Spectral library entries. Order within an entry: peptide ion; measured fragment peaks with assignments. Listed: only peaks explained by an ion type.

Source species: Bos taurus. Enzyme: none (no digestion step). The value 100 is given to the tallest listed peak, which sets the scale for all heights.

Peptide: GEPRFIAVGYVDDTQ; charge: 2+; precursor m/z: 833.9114
120.080=5 (immonium F)|130.050=13 (y1-NH3)|136.075=17 (immonium Y)|147.076=41 (y1)|
187.071=4 (b2)|193.097=5 (int(GY-CO))|221.093=5 (int(GY))|228.134=9 (int(AVG))|
230.113=8 (y2-H2O)|248.123=43 (y2)|314.098=5 (int(DDT-H2O))|332.108=11 (int(DDT))|
345.138=7 (y3-H2O)|363.151=5 (y3)|431.176=9 (int(VDDT))|460.167=19 (y4-H2O)|
478.176=7 (y4)|577.245=10 (y5)|700.377=27 (b6)|771.413=26 (b7)|
779.326=10 (y7-H2O)|797.330=8 (y7)|842.487=12 (a8)|870.480=100 (b8)|
896.403=8 (y8)|927.505=33 (b9)|1090.564=88 (b10)|1161.637=18 (a11)|
1189.631=80 (b11)|1304.660=52 (b12)|1419.688=83 (b13)|1520.738=65 (b14)
Probability correct: 0.99